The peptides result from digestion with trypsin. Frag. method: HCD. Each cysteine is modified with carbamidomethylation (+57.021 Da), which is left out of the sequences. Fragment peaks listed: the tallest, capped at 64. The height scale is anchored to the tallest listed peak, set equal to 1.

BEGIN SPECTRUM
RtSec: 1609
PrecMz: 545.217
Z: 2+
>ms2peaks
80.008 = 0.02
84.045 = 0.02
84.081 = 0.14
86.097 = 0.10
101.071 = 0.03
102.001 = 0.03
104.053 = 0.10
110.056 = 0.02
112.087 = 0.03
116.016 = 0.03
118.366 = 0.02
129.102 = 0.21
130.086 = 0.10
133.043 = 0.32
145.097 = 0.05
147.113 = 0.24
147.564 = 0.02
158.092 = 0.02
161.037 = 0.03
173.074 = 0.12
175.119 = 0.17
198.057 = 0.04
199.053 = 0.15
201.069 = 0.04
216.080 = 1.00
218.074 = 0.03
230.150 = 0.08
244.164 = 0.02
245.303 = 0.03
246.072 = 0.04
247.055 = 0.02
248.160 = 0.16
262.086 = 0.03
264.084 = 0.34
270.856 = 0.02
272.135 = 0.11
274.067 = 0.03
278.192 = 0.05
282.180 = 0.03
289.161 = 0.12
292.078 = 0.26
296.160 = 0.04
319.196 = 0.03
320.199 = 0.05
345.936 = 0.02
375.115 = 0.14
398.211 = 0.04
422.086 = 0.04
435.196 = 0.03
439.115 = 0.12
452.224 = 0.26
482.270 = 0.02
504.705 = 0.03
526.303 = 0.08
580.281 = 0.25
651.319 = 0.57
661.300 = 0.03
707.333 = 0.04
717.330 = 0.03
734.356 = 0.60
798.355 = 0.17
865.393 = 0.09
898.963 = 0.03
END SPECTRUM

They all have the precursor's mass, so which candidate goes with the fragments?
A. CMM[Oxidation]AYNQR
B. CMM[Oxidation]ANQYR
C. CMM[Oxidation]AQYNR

Select C (CMM[Oxidation]AQYNR).

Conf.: 0.99
Identified fragments:
mz,ion
84.045,imm. Q-NH3
101.071,imm. Q
104.053,imm. M
112.087,imm. R-NH3
133.043,a1+
158.092,y1-NH3+
175.119,y1+
264.084,a2+
272.135,y2-NH3+
274.067,b2-H2O+
289.161,y2+
292.078,b2+
375.115,b3-CH4SO+
435.196,y3-NH3+
439.115,b3+
452.224,y3+
580.281,y4+
651.319,y5+
734.356,y6-CH4SO+
798.355,y6+
865.393,y7-CH4SO+